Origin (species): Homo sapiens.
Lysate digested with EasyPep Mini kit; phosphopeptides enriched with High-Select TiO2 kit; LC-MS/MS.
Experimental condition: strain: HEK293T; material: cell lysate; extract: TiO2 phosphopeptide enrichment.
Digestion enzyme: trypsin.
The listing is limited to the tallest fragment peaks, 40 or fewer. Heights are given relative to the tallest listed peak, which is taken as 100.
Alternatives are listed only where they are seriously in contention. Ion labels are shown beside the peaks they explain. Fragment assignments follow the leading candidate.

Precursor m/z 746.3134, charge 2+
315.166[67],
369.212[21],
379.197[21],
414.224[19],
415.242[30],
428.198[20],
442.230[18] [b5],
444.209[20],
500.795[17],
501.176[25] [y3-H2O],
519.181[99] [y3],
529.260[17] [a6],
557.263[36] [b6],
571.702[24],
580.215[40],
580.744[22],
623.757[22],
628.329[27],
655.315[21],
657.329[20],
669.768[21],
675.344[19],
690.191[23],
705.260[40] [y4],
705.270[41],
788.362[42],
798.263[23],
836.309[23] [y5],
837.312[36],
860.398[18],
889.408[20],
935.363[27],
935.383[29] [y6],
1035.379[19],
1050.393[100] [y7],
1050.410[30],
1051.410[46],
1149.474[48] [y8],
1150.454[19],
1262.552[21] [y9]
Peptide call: GDGLVDVMWEY[Phospho]K
Match confidence: very high, 99%
Other contenders: n/a
Elemental formula: C64H95N14O23PS; Precursor error: -2.0 ppm; Share of listed intensity explained: 37%; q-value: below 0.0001; Protein: CD2 antigen cytoplasmic tail-binding protein 2 (CD2BP2, O95400); Residues: 275-286; Neutral mass: 1490.612 Da